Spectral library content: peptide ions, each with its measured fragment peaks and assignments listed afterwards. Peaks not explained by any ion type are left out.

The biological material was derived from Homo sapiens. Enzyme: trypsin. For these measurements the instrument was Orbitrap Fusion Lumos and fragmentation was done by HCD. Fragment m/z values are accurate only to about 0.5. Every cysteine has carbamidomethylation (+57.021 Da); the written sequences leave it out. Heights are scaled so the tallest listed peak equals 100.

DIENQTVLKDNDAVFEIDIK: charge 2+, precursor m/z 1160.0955
[1151.4] 100 (precursor-H2O++)
[260.2] 71 (y2+)
[1519.8] 50 (y13+)
[1520.7] 44 (y13+ iso1)
[375.2] 44 (y3+)
[764.4] 42 (y6+)
[1278.7] 39 (y11+)
[201.2] 39 (a2+)
[488.4] 37 (y4+)
[1406.7] 35 (y12+)
[600.3] 31 (b5+)
[1279.7] 30 (y11+ iso1)
[358.2] 28 (b3+)
[934.5] 28 (y8+)
[599.3] 27 (y5-H2O+)
[1407.7] 27 (y12+ iso1)
[782.4] 26 (b7-H2O+)
[229.1] 25 (b2+)
[243.1] 25 (y2-NH3+)
[684.3] 21 (b6-NH3+)
[1260.6] 21 (y11-H2O+)
[617.3] 20 (y5+)
[701.2] 20 (b6+)
Conf.: 99%

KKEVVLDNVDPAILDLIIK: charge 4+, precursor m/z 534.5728
[571.0] 100 (b10++)
[498.7] 68 (y9++)
[601.5] 61 (y5+)
[714.4] 58 (y6+)
[655.3] 47 (b12++)
[715.4] 34 (y6+ iso1)
[485.5] 24 (b4+)
[619.6] 23 (b11++)
[513.2] 21 (b9++)
[827.4] 20 (y7+)
[812.4] 15 (b7+)
[242.2] 15 (y2-H2O+)
[995.6] 15 (y9+)
[260.2] 13 (y2+)
Conf.: 99%

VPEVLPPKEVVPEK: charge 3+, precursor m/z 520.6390
[487.8] 100 (y13+++)
[731.2] 26 (y13++)
[511.8] 24 (y9++)
[373.2] 22 (y3+)
[1022.6] 21 (y9+)
[147.2] 17 (y1+)
[326.2] 16 (b3+)
[585.5] 13 (b11-H2O++)
[682.4] 11 (y6-H2O+ or y12++)
[700.4] 10 (y6+)
[1023.6] 9 (y9+ iso1)
[618.1] 8 (y11++)
[536.3] 8 (b10-NH3++ or b10-H2O++)
[169.2] 8 (a2+)
[1088.6] 8 (b10+)
[568.4] 6 (y10++)
[197.2] 6 (b2+)
[407.3] 5 (b4-H2O+)
[925.5] 5 (y8+)
[472.3] 5 (y4+)
Conf.: 99%